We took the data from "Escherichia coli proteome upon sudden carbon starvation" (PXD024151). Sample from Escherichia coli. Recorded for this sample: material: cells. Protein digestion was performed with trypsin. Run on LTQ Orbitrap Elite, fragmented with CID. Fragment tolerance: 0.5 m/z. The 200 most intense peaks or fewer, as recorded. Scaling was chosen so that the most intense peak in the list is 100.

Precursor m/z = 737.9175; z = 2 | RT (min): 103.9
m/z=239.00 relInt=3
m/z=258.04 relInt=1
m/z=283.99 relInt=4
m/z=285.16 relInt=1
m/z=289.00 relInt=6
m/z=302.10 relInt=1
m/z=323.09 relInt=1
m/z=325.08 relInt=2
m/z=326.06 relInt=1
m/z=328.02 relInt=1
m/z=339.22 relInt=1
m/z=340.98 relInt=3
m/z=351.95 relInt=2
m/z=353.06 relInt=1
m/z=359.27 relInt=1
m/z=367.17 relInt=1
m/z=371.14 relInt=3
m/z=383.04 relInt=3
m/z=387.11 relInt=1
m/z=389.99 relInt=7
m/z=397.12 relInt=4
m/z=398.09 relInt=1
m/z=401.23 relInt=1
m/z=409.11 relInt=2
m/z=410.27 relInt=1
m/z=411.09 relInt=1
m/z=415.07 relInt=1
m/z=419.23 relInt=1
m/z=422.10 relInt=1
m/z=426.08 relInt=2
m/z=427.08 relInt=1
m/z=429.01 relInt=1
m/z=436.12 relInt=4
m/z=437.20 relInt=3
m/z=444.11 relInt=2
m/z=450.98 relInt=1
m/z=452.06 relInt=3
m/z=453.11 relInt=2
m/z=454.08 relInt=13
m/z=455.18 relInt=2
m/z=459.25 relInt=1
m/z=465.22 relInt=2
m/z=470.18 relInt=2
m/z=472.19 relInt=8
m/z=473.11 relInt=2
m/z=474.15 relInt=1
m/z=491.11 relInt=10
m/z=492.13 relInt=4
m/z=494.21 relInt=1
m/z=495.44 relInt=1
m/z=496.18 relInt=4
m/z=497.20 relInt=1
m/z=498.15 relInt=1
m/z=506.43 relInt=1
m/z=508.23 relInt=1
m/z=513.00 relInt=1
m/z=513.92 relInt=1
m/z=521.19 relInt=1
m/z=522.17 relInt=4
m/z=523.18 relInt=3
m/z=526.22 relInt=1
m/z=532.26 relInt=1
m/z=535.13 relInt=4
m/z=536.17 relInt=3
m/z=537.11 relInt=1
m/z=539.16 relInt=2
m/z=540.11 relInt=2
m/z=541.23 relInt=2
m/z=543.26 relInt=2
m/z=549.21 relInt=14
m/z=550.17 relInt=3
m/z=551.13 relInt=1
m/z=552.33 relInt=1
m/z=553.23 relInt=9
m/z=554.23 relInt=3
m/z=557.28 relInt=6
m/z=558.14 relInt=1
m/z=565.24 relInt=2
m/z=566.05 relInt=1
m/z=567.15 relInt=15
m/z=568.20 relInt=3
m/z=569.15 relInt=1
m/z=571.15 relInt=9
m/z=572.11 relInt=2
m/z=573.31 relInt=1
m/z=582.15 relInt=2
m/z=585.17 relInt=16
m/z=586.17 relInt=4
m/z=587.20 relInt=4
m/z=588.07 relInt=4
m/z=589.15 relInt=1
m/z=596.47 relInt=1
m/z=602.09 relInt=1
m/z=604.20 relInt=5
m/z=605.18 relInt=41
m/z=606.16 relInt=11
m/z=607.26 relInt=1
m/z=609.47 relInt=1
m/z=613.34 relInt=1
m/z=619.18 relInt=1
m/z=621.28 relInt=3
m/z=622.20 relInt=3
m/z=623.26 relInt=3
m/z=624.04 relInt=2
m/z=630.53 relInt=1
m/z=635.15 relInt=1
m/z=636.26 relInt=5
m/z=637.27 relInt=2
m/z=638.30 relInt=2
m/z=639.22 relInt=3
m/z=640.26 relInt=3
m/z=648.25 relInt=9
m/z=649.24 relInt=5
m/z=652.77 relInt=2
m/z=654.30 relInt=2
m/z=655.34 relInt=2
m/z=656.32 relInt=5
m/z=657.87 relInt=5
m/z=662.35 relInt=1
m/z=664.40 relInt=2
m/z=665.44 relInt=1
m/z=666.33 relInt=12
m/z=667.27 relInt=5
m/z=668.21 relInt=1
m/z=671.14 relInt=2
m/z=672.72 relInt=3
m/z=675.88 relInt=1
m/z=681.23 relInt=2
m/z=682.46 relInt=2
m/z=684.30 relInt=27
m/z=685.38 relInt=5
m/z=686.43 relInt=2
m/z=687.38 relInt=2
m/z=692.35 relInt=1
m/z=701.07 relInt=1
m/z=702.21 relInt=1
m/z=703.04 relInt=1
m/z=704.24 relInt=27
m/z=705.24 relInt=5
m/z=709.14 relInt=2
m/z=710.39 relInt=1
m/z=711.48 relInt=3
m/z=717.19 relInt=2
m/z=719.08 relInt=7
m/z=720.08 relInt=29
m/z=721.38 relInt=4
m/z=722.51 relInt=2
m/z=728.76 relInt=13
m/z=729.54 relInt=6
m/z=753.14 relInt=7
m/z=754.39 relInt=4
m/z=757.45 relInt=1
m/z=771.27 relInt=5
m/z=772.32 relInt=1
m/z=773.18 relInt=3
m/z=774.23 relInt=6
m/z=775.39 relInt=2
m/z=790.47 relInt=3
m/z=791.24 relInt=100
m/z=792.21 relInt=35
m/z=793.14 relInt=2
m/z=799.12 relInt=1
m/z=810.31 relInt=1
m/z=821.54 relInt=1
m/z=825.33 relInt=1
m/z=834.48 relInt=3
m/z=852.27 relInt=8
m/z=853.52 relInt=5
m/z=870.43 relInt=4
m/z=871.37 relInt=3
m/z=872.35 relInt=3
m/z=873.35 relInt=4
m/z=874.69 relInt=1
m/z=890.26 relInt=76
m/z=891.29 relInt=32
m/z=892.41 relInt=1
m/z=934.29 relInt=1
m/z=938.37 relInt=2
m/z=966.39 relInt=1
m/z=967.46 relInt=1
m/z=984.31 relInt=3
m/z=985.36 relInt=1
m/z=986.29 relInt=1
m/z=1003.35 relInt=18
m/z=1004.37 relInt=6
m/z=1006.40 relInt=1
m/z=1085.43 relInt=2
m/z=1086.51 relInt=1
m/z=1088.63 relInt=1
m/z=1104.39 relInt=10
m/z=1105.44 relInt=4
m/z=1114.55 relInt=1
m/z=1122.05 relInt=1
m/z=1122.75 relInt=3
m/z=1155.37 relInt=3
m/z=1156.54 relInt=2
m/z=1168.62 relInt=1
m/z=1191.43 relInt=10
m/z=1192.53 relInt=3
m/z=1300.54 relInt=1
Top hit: IGLSTLVSVNTTNR - 0.99
Formula: C62H111N19O22
Calculated monoisotopic mass: 1473.8151 Da
Precursor error: +3.6 ppm
Backbone bonds with an ion: 10 of 13
Protein: Multidrug export protein EmrA (emrA, P27303)
Residues: 337-350
Taxon: Escherichia coli
Observed mass: 1473.820 Da
Order not fixed by the main ion series: I1-L3, N13-R14
Fragment assignments:
283.99 b3
289.00 y2
371.14 b4
389.99 y3
444.11 a5
454.08 b5-H2O
455.18 b5-H2O M+1
472.19 b5
491.11 y4
492.13 y4 M+1
553.23 y10^2
557.28 a6
567.15 b6-H2O
585.17 b6
586.17 b6 M+1
588.07 y5-NH3
589.15 y5-NH3 M+1
605.18 y5
606.16 y5 M+1
656.32 a7
666.33 b7-H2O
667.27 b7-H2O M+1
684.30 b7
685.38 b7 M+1
704.24 y6
705.24 y6 M+1
728.76 p-H2O^2
771.27 b8
772.32 b8 M+1
773.18 y7-H2O
774.23 y7-NH3
775.39 y7-NH3 M+1
791.24 y7
792.21 y7 M+1
852.27 b9-H2O
870.43 b9
872.35 y8-H2O
873.35 y8-NH3
890.26 y8
891.29 y8 M+1
1003.35 y9
1004.37 y9 M+1
1085.43 b11
1086.51 b11 M+1
1104.39 y10
1105.44 y10 M+1
1191.43 y11
1192.53 y11 M+1